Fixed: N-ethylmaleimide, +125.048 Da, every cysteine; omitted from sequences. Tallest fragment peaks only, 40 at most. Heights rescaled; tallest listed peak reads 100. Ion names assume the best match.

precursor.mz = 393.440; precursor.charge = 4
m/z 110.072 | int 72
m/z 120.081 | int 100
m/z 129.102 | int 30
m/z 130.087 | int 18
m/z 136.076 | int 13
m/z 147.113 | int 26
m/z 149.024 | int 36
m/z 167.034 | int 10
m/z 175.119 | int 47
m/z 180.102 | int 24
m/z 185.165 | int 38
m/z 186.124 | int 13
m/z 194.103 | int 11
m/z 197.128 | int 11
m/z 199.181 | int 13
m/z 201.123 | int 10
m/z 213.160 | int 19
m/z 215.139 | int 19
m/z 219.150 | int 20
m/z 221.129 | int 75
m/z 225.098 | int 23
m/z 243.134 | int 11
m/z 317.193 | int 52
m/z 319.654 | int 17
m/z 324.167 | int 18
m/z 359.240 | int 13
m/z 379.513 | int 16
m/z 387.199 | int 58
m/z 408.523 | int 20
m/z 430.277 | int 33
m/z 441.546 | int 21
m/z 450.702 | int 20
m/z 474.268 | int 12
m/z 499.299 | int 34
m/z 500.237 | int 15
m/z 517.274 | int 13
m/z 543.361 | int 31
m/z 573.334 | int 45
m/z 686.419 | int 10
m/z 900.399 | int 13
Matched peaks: y1 +R 175.119 | y3 +PD 387.199 | y3(2+) 194.103 | y5(2+) +NH 319.654 | y7 +FD 900.399 | y7(2+) 450.702 | y8(2+) +V 500.237 | y9(3+) +H 379.513 | y10(3+) +S 408.523 | y11(3+) +V 441.546 | a2 221.129 | int(SH) 225.098 | int(VSH) 324.167 | Imm-H 110.072 | Imm-F 120.081
Possible sequences: {"TFVSHVFDNHPDR": "99%"}
Formula: C70H99N21O21
Explained intensity: 49%
From protein: Ubiquitin conjugation factor E4 A (Ube4A, Q9U4F8)
Protein positions: 631-643
Species: Drosophila melanogaster
Neutral mass: 1569.731 Da
Residues whose order the peaks leave open: T1-F2, F7-D8, N9-H10, P11-D12

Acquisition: Source species: Drosophila melanogaster. Recorded for this sample: strain: S2R+; material: cells; genotype: control knockdown (lacZ dsRNA). The digest was prepared with trypsin. Fragmentation by HCD; spectra measured on Q Exactive Plus.